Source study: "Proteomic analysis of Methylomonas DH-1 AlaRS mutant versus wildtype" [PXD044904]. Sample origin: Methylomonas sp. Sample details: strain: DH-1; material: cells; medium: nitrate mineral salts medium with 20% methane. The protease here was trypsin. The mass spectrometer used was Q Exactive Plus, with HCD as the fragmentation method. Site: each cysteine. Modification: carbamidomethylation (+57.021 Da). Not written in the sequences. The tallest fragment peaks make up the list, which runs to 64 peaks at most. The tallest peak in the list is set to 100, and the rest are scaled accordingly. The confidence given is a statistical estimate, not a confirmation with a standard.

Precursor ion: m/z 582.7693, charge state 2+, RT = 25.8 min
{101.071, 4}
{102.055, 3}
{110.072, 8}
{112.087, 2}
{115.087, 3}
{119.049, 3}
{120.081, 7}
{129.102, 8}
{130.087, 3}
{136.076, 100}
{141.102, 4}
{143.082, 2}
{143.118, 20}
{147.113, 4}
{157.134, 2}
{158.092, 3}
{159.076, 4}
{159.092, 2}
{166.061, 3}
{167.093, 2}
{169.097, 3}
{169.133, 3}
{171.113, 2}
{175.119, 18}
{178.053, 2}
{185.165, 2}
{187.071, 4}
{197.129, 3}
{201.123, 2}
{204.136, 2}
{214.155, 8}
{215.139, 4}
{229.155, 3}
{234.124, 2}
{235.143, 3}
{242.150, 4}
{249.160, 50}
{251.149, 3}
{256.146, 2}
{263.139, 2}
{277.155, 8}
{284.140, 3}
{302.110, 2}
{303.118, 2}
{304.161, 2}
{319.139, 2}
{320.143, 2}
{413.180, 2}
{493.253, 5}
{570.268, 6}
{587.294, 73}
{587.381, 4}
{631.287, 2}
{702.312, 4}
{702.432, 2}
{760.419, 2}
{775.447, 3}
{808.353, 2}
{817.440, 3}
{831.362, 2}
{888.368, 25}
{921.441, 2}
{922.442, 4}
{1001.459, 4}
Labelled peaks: {"175.119": "y1 +R", "304.161": "y2 +E", "587.294": "y4 +PW", "702.312": "y5 +D", "831.362": "y6 +E", "1001.459": "y8 +LG", "277.155": "b2 +YL", "158.092": "y1-NH3", "570.268": "y4-NH3", "249.160": "a2", "143.118": "internal-LG-CO", "159.076": "internal-GE-CO", "171.113": "internal-LG", "187.071": "internal-GE", "256.146": "internal-PW-CO", "284.140": "internal-PW", "413.180": "internal-PWE", "102.055": "immonium E", "112.087": "immonium R-NH3", "136.076": "immonium Y", "159.092": "immonium W"}
Top candidate: YLGEDPWER 99%
PTMs: none
Elemental formula: C53H73N13O17
Error: -0.6 ppm
Matched intensity: 67%
Bonds covered: 7 of 8
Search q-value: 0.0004
Measured neutral mass: 1163.524 Da
Order not fixed by the main ion series: P6-W7